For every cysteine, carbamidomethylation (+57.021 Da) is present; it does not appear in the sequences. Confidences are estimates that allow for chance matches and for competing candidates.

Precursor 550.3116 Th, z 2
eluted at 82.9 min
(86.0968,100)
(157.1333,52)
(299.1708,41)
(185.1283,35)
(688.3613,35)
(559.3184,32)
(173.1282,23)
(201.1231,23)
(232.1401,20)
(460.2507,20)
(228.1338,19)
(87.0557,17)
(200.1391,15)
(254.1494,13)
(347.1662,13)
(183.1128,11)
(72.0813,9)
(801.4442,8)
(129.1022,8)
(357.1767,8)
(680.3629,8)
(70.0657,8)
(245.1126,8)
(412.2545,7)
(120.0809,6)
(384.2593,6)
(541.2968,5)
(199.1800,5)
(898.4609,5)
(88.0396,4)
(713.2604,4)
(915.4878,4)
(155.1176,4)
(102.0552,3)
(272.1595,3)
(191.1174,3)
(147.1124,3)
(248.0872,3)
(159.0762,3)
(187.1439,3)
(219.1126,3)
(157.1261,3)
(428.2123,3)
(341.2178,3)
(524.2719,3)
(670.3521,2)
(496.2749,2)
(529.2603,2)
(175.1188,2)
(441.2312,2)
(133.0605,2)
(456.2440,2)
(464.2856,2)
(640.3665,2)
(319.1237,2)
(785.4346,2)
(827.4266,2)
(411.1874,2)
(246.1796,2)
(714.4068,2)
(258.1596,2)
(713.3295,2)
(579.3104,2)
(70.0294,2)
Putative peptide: ALNLEVLDGR
Estimated confidence: confident
Not ruled out: -
Theoretical neutral mass: 1098.6033 Da; Mass error: +4.8 ppm; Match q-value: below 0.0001; From protein: Phosphoserine phosphatase (CNAG_07740, J9VQI2); Residues: 54-63; Observed mass: 1098.609 Da; Order not fixed by the main ion series: A1-L2
Marked peaks: 175.1188 y(1), 232.1401 y(2), 347.1662 y(3), 460.2507 y(4), 559.3184 y(5), 688.3613 y(6), 801.4442 y(7), 915.4878 y(8), 185.1283 b(2), 299.1708 b(3), 412.2545 b(4), 541.2968 b(5), 640.3665 b(6), 670.3521 y(6)-H2O, 898.4609 y(8)-NH3, 524.2719 b(5)-NH3, 157.1333 a(2), 384.2593 a(4), 200.1391 LN-CO internal, 228.1338 LN internal, 341.2178 LNL internal, 357.1767 NLE internal, 456.2440 NLEV internal, 72.0813 Imm-V, 86.0968 Imm-L/I, 87.0557 Imm-N, 88.0396 Imm-D, 102.0552 Imm-E

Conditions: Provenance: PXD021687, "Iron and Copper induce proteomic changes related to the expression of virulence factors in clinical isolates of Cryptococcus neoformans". Sample organism: Cryptococcus neoformans VNI. Cells were broken by bead beating in lysis buffer and the cytoplasmic extract was cleaned on a concentrator gel. Proteins were reduced, alkylated and digested in-gel with trypsin. Label-free nanoLC-MS/MS was run on an EASY-nLC1000 with a Q Exactive HF. Digest: trypsin. Instrument for these spectra: Q Exactive HF.